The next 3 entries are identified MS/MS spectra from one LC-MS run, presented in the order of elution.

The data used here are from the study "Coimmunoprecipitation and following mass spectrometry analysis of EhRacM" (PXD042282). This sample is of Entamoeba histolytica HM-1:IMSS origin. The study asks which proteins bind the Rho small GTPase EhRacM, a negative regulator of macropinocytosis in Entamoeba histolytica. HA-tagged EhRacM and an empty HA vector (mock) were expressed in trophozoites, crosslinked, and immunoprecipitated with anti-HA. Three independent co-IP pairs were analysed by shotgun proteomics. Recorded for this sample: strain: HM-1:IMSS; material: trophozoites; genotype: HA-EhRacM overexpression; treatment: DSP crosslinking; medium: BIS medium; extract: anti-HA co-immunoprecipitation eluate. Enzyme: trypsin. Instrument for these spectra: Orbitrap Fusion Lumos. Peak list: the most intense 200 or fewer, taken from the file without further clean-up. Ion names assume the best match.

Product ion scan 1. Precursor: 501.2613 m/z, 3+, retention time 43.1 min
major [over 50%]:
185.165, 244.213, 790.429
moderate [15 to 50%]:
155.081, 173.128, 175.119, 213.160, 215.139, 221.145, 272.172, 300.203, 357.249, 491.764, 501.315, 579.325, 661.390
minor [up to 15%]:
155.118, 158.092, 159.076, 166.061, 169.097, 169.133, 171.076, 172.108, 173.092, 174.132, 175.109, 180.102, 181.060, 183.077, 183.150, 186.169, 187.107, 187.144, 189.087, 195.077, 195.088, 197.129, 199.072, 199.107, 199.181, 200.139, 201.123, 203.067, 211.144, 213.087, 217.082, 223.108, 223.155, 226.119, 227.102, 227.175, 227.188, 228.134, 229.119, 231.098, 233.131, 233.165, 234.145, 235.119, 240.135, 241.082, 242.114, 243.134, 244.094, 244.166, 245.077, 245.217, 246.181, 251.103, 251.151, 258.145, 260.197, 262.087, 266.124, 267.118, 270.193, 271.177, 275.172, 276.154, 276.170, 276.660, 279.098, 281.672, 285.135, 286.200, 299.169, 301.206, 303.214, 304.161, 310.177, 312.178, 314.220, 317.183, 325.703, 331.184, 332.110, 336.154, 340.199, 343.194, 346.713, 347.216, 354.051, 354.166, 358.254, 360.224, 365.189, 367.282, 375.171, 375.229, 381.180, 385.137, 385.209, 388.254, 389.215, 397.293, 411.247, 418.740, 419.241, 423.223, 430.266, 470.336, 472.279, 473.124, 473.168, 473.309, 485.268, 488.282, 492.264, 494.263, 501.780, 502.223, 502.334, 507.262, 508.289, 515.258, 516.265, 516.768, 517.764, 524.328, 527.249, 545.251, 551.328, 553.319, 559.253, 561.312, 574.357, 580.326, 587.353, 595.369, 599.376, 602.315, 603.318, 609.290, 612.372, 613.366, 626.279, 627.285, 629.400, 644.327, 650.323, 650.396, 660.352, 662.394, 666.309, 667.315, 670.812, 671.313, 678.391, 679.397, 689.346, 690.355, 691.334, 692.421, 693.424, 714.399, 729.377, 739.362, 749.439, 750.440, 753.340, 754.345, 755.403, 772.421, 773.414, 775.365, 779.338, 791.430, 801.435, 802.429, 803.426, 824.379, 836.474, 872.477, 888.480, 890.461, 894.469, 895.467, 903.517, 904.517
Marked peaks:
* 234.15 = y2 +SK
* 381.18 = y3 +M[+15.9949]
* 494.26 = y4 +I
* 609.29 = y5 +D
* 666.31 = y6 +G
* 753.34 = y7 +S
* 824.38 = y8 +A
* 201.12 = b2 +SL
* 508.29 = b5 +LHG
* 579.33 = b6 +A
* 678.39 = b7 +V
* 749.44 = b8 +A
* 836.47 = b9 +S
* 418.74 = b9 2+
* 317.18 = y3-CH4SO
* 430.27 = y4-CH4SO
* 602.32 = y6-CH4SO
* 689.35 = y7-CH4SO
* 561.31 = b6-H2O
* 173.13 = a2
* 551.33 = a6
* 650.40 = a7
* 174.13 = a2 iso1
* 419.24 = b9 2+ iso1
* 580.33 = b6 iso1
* 603.32 = y6-CH4SO iso1
* 667.32 = y6 iso1
* 679.40 = b7 iso1
* 690.36 = y7-CH4SO iso1
* 750.44 = b8 iso1
* 754.35 = y7 iso1
Rank 1: SLLHGAVASGDIM[+15.9949]SK
Match confidence: 0.90

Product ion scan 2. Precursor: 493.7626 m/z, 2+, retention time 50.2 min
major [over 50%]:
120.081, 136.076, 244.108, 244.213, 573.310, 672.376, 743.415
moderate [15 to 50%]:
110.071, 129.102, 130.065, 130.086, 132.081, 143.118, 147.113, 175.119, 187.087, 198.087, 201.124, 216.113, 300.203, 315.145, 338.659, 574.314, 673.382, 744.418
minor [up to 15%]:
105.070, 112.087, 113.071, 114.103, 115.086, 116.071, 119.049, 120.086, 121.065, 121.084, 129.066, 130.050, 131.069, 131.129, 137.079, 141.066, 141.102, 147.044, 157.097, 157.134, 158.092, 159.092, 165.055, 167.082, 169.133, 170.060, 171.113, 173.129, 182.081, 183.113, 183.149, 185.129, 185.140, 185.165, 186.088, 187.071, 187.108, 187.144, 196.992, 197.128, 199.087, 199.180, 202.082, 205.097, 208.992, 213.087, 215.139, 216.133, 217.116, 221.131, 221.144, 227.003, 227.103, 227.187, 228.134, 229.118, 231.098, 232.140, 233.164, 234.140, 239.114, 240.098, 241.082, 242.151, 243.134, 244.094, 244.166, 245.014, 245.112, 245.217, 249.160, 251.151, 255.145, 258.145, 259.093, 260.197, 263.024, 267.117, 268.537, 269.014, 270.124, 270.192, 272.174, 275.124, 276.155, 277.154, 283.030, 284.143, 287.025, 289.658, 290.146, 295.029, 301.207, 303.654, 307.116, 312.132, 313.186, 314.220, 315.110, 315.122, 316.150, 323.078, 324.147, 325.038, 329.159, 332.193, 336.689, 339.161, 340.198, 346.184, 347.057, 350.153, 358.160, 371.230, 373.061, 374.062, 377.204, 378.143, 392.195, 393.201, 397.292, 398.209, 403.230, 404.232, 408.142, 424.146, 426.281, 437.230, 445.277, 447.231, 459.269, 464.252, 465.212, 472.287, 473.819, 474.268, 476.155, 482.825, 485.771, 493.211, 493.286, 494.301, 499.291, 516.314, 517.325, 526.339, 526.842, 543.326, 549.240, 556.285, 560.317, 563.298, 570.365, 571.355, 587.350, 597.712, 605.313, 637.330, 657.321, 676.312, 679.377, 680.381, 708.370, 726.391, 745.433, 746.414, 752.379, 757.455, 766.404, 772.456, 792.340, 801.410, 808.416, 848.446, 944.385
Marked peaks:
* 175.12 = y1 +R
* 232.14 = y2 +G
* 346.18 = y3 +N
* 459.27 = y4 +I
* 573.31 = y6 +GG
* 672.38 = y7 +V
* 336.69 = y7 2+
* 743.42 = y8 +A
* 244.11 = b2 +GW
* 315.15 = b3 +A
* 158.09 = y1-NH3
* 329.16 = y3-NH3
* 556.29 = y6-NH3
* 726.39 = y8-NH3
* 216.11 = a2
* 228.13 = int(AVG)
* 112.09 = imm(R-NH3)
* 159.09 = imm(W)
* 217.12 = a2 iso1
* 316.15 = b3 iso1
* 574.31 = y6 iso1
* 673.38 = y7 iso1
* 744.42 = y8 iso1
Rank 1: GWAVGGINGR
Match confidence: 0.90

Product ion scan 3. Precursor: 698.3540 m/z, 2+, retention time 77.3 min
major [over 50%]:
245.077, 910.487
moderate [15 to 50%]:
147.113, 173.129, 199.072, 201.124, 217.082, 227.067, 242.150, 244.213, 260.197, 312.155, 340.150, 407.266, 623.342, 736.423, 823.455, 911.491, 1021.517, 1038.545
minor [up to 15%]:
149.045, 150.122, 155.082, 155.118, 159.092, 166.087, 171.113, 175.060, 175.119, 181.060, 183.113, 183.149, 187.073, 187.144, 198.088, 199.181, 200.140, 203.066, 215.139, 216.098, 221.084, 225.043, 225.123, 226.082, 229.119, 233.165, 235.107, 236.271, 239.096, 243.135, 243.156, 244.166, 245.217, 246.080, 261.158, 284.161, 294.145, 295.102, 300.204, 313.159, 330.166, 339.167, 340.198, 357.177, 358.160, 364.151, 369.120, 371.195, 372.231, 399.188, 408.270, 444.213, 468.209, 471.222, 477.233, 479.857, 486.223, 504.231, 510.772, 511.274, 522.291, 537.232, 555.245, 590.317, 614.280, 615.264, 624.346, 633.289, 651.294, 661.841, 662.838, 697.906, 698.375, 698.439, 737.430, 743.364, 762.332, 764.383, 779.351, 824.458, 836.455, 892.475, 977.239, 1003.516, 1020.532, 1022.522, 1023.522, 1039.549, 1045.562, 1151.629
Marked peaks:
* 147.11 = y1 +K
* 260.20 = y2 +L
* 407.27 = y3 +F
* 522.29 = y4 +D
* 623.34 = y5 +T
* 736.42 = y6 +L
* 823.46 = y7 +S
* 910.49 = y8 +S
* 1038.55 = y9 +Q
* 1151.63 = y10 +I
* 245.08 = b2 +ED
* 358.16 = b3 +I
* 486.22 = b4 +Q
* 892.48 = y8-H2O
* 1020.53 = y9-H2O
* 1021.52 = y9-NH3
* 510.77 = y9-H2O 2+
* 227.07 = b2-H2O
* 340.15 = b3-H2O
* 468.21 = b4-H2O
* 555.25 = b5-H2O
* 217.08 = a2
* 330.17 = a3
* 173.13 = int(SL-CO)
* 183.11 = int(SL-H2O)
* 187.14 = int(LT-CO)
* 198.09 = int(QS-H2O)
* 201.12 = int(SL)
* 215.14 = int(LT)
* 216.10 = int(QS)
* 229.12 = int(DI)
* 233.17 = int(FL-CO)
* 242.15 = int(IQ)
* 261.16 = int(FL)
* 357.18 = int(DIQ)
* 364.15 = int(TDF)
* 477.23 = int(LTDF)
* 243.16 = int(IQ) iso1
* 246.08 = b2 iso1
* 408.27 = y3 iso1
* 511.27 = y9-H2O 2+ iso1
* 624.35 = y5 iso1
* 737.43 = y6 iso1
* 824.46 = y7 iso1
* 911.49 = y8 iso1
* 1022.52 = y9-NH3 iso1
* 1023.52 = y9-NH3 iso2
* 1039.55 = y9 iso1
Rank 1: EDIQSSLTDFLK
Match confidence: 0.99